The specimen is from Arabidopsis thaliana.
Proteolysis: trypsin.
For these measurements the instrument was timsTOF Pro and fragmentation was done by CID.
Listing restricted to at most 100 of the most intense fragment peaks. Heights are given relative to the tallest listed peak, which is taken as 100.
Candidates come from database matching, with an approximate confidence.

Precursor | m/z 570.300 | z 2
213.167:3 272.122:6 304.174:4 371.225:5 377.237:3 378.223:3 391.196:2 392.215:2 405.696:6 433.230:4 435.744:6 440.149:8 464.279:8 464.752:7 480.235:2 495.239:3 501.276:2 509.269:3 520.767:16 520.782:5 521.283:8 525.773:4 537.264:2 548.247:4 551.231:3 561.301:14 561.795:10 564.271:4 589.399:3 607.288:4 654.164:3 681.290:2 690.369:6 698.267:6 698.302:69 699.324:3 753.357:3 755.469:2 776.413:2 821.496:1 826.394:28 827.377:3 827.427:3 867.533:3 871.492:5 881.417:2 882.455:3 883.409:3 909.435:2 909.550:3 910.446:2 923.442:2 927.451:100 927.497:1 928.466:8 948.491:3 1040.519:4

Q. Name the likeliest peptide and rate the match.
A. VITKFC[+57.0215]SER
Estimated confidence: 99%
Runners-up: none found

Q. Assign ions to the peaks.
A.
mz,ion
391.20,y3 +SER
551.23,y4 +C[+57.0215]
698.30,y5 +F
826.39,y6 +K
927.45,y7 +T
1040.52,y8 +I
520.77,y8^2
909.44,y7-18
561.30,parent-18^2
561.80,parent-17^2
910.45,y7-18+i

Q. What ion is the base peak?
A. You are looking at y7 at m/z 927.451, which corresponds to the last 7 residues (TKFCSER), charge 1+.